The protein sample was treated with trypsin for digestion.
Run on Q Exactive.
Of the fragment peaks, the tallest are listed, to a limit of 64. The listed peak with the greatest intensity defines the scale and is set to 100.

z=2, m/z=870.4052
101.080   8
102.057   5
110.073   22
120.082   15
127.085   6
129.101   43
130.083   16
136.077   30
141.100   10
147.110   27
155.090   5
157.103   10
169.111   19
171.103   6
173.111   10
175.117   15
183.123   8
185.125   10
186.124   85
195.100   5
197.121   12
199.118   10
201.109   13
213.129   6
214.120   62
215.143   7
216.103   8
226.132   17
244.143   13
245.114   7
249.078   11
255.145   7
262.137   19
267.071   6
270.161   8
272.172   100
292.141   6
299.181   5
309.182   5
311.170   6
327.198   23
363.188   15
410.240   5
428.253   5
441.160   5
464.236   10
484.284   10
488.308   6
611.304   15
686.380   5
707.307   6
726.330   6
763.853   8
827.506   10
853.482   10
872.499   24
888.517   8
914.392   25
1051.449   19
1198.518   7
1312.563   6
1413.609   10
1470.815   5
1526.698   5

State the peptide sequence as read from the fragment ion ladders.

The precursor, m/z 870.4052 with charge state 2+, has neutral mass 1738.796 Da.

y ladder (C-terminus first), start = water + proton (19.018):
y2 262.137: +243.119 = a gap that could be D + K, or G + W, or R + S
y3 363.188: +101.051 = T
y4 464.236: +101.048 = T
y5 611.304: +147.068 = F
y6 726.330: +115.026 = D
y8 914.392: +188.062 = a gap that could be G + M, or S + T
y9 1051.449: +137.057 = H
y10 1198.518: +147.069 = F
y11 1312.563: +114.045 = N
y12 1413.609: +101.046 = T
y13 1526.698: +113.089 = L/I
Mass difference, last y ion to MH+: 213.11 = a gap that could be G + R, or N + V

b ions, from the N-terminus, starting at a proton (1.007):
b2 214.120: +213.113 = a gap that could be G + R, or N + V
b3 327.198: +113.078 = L/I
b4 428.253: +101.055 = T

So far the sequence reads [gap 213.113]LTNFH[gap 188.062]DFTT[gap 243.119], with masses in place of the unread parts. Leu and Ile weigh the same, so both are written L.

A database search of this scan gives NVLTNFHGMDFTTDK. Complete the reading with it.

Gap 213.113 -> NV (213.111)
Gap 188.062 -> GM (188.062)
Gap 243.119 -> DK (243.122)
Total: 1738.798 Da calculated, 1738.796 Da from the precursor.

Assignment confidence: 99%
Peak labels:
186.124 → a2
214.120 → b2
129.101 → y1-18
914.392 → y8
327.198 → b3
110.073 → immonium H
1051.449 → y9
262.137 → y2
120.082 → immonium F
363.188 → y3
611.304 → y5
1413.609 → y12
464.236 → y4
763.853 → y13(2+)
1198.518 → y10
245.114 → y2-17
707.307 → y12(2+)
726.330 → y6
1312.563 → y11
410.240 → b4-18
1526.698 → y13
428.253 → b4